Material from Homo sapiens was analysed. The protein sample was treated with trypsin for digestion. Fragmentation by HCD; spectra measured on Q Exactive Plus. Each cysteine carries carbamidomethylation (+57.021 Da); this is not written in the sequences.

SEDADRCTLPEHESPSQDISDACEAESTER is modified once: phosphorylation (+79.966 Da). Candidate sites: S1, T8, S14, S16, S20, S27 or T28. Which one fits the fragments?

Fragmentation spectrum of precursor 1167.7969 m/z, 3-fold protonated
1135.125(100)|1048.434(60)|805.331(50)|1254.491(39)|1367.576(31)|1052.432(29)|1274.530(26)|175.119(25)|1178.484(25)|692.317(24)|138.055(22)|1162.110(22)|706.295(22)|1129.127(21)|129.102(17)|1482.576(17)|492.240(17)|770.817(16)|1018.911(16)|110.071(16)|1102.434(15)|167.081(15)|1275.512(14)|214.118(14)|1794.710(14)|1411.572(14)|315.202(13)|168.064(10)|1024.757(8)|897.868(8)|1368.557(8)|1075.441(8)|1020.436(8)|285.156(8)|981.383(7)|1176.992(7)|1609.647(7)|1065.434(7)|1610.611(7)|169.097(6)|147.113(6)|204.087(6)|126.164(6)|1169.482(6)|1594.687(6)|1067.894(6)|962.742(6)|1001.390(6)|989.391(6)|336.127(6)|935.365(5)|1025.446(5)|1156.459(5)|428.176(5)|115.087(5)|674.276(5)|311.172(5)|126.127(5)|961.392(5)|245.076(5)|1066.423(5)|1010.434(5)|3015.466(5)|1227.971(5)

S14 is the site: SEDADRCTLPEHES[+79.9663]PSQDISDACEAESTER. Placement on S14 fits y16²⁺ at 897.868 and y16 at 1794.710; placement on S16 does not. It is S14, and not T8, that fits b12²⁺ at 706.295, b9 at 1048.434 and b11 at 1274.530. Putting the modification on S14 matches y11 at 1254.491, y12 at 1367.576 and y13 at 1482.576; putting it on S20 does not.

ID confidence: 99%
Peaks accounted for:
  175.119 y1
  492.240 y4
  692.317 y6
  981.383 y8
  1052.432 y9
  1254.491 y11
  1367.576 y12
  1482.576 y13
  1794.710 y16
  897.868 y16²⁺
  674.276 b6
  935.365 b8
  1048.434 b9
  1274.530 b11
  1411.572 b12
  706.295 b12²⁺
  770.817 b13²⁺
  1067.894 b18²⁺
  1065.434 y19-H3PO4²⁺
  1178.484 y21-H3PO4²⁺
  1275.512 y22-NH3²⁺
  1609.647 b14-H3PO4
  805.331 b14-H3PO4²⁺
  961.392 b17-H3PO4²⁺
  1001.390 b17-H2O²⁺
  1018.911 b18-H3PO4²⁺
  1075.441 b19-H3PO4²⁺
  1020.436 a9
  1135.125 prec-H3PO4³⁺
  1162.110 prec-NH3³⁺
  245.076 internal ED
  428.176 internal PSQD
  110.071 immonium H